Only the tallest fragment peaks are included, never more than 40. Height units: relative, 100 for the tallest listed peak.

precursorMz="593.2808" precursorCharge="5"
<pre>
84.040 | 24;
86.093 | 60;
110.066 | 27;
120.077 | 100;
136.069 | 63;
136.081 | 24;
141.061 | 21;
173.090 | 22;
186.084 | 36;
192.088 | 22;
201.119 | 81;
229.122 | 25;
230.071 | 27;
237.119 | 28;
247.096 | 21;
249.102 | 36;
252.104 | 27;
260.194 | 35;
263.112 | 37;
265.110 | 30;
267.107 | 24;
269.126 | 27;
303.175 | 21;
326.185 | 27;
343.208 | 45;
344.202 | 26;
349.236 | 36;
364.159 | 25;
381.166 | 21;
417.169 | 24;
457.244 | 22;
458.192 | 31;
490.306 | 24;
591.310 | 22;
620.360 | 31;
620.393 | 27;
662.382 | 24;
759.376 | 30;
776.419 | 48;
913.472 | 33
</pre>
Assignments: 776.419 -> y7; 343.208 -> y3; 913.472 -> y8; 458.192 -> b4; 759.376 -> y7-NH3; 326.185 -> y3-NH3; 229.122 -> b2; 662.382 -> y6; 457.244 -> y8++
Best candidate: DLNDFATVNATYEAFFTEHNATFPAR
Probability: 60%

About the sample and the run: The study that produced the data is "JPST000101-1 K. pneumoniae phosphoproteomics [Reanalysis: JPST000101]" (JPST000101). Taxon: Klebsiella pneumoniae. The sample: extract: phosphopeptide enrichment. Proteins were subjected to digestion with trypsin. What were the spectra measured on? TripleTOF 5600.